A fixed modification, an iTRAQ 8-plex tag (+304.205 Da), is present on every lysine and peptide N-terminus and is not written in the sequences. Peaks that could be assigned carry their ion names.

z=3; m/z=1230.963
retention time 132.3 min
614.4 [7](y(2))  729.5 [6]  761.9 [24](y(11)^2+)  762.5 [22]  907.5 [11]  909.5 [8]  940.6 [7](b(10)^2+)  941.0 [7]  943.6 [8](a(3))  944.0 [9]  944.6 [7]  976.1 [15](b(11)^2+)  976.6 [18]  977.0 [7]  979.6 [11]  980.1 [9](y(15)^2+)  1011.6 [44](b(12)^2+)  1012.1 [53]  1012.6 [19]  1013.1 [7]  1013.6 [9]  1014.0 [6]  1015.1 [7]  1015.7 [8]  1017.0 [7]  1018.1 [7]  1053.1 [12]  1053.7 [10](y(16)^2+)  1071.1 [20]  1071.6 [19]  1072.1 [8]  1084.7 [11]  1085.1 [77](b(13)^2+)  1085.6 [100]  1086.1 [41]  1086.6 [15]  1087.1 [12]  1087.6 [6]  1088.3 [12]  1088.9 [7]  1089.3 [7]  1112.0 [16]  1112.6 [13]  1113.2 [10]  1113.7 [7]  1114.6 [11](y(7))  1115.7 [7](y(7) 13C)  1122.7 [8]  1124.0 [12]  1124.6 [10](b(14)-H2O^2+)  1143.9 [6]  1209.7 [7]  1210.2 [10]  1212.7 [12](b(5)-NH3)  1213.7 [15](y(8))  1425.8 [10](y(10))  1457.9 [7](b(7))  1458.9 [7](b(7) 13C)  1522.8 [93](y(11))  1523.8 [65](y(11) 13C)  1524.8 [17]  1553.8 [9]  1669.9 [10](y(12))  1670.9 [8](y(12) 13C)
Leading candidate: FSKEEIDQM(ox)FAAFPPDVTGNLDYK
Posterior probability: 99%
Calculated monoisotopic mass: 3689.9055 Da | Intensity explained: 43% | Bonds covered: 11 of 23 | Measured neutral mass: 3689.867 Da | Residues the ladder does not order: F1-D7, P15-D16, T18-D22, Y23-K24

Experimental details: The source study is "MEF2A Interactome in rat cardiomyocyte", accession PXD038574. The sample was prepared from Rattus norvegicus. Sample details: strain: Sprague Dawley; material: primary neonatal cardiomyocytes; treatment: anti-Flag immunoprecipitation; medium: DMEM/F12 with 10% fetal bovine serum; mixed conditions: 3 Flag-MEF2A transfected and 3 non-transfected control IPs. Enzyme: trypsin. Note that the data were acquired on Orbitrap Fusion with CID fragmentation. MS2 resolution: low (0.5 m/z tolerance).